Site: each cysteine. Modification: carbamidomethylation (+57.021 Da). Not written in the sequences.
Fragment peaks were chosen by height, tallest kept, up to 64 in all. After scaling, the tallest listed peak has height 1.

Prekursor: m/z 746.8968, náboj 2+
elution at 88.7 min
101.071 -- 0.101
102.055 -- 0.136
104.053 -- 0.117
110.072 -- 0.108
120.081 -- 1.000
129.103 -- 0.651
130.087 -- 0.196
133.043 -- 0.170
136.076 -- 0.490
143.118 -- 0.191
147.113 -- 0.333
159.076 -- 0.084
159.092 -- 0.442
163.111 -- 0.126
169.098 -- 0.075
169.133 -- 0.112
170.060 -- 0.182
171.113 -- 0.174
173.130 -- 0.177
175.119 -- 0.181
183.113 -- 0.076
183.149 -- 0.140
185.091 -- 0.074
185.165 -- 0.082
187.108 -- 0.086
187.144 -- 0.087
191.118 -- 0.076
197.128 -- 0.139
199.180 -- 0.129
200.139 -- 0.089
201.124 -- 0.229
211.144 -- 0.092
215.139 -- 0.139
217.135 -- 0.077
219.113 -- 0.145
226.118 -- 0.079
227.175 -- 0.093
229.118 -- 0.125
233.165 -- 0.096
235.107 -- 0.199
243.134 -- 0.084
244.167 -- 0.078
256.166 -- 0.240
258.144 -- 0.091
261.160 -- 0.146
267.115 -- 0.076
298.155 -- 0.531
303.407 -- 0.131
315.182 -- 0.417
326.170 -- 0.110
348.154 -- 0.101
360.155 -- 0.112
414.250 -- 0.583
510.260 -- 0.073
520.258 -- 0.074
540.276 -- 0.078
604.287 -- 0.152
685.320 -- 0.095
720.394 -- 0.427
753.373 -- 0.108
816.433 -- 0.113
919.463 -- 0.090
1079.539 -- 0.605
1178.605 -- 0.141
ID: WKVPFDPLDTFK - 0.90
PTMs: none; Molecular formula: C74H105N15O18; Matched intensity: 55%; Bonds covered: 5 of 11; Precursor neutral mass: 1491.779 Da; Order not shown by the fragments: W1-K2, P4-D6, P7-L8, D9-F11
Fragment matches:
120.081: F immonium
129.103: y1-H2O
1079.539: y9
414.250: b3
298.155: b2-NH3
159.092: W immonium
720.394: y6
315.182: b2
147.113: y1
201.124: internal-LD-CO
130.087: y1-NH3
1178.605: y10
183.149: internal-PL-CO
197.128: internal-VP
229.118: internal-LD
360.155: internal-PFD
169.133: internal-VP-CO
326.170: internal-DPL
685.320: internal-PFDPLD
211.144: internal-PL
540.276: y9++
510.260: y4

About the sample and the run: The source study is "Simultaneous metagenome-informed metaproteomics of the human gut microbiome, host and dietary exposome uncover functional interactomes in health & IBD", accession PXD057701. Organisms in this study: Homo sapiens and Mus musculus. Metagenome-informed metaproteomics of stool and mucosa was used to profile host, dietary and microbial proteins together in mice and humans under colonization, diet changes, antibiotic perturbation and inflammation. These runs are mouse stool samples taken at different days of an antibiotic (ampicillin) perturbation. The digestion used trypsin. The spectra were recorded with HCD fragmentation.